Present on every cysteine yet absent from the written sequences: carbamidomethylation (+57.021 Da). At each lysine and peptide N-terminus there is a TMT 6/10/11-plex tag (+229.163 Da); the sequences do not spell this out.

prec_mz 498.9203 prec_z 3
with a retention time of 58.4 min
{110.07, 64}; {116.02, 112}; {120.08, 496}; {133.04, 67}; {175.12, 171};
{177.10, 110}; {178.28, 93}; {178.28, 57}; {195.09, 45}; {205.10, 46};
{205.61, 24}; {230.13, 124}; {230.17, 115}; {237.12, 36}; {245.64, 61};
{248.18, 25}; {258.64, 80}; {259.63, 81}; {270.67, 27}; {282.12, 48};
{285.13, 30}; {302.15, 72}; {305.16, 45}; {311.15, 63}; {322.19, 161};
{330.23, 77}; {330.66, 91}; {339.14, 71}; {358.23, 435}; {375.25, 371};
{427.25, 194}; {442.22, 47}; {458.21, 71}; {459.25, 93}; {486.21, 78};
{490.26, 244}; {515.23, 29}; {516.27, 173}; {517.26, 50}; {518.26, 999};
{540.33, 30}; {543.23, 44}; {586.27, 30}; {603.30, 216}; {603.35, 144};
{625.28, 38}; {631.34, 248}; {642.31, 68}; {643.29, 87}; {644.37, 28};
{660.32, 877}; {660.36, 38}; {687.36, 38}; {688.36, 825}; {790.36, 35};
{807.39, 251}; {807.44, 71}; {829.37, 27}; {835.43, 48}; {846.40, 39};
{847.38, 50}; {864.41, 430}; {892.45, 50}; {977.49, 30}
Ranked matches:
- QCLGFGSGHFR: 99%
Chemical formula: C63[13C]4H100N19[15N]O17S
Monoisotopic mass: 1493.7401 Da
Error: -0.7 ppm
Share of listed intensity explained: 83%
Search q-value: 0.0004
Termini: one end was not made by the enzyme
Stretches of unproven order: none
Fragment matches: immonium H 110.07; immonium F 120.08; immonium C(cam) 133.04; y1 175.12; internal GF-CO 177.10; internal GH 195.09; internal GF 205.10; y3++ 230.13; intact tag 230.17; y4++ 258.64; internal SGH 282.12; internal HF 285.13; y5++ 302.15; y2-NH3 305.16; y2 322.19; a1 330.23; y6++ 330.66; internal GSGH 339.14; b1 358.23; y3-NH3 442.22; y3 459.25; a2 490.26; y4 516.27; b2 518.26; y5-NH3 586.27; y5 603.30; a3 603.35; b3 631.34; y6-H2O 642.31; y6-NH3 643.29; y6 660.32; a4 660.36; b4 688.36; y7-NH3 790.36; y7 807.39; a5 807.44; b5 835.43; y8-H2O 846.40; y8-NH3 847.38; y8 864.41; b6 892.45; y9 977.49

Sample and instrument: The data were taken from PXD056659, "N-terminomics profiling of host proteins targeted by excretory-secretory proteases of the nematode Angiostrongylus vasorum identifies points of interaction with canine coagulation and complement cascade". The study's record names Canis lupus familiaris and Angiostrongylus vasorum. Sample conditions: material: serum; health: healthy; tmt channels: Angiostrongylus vasorum ESP-treated and PBS control, 5 dogs each; extract: post-polymer N-terminal peptides (TAILS). Proteins were digested with trypsin. Precursors were fragmented using HCD; instrument: Orbitrap Fusion Lumos.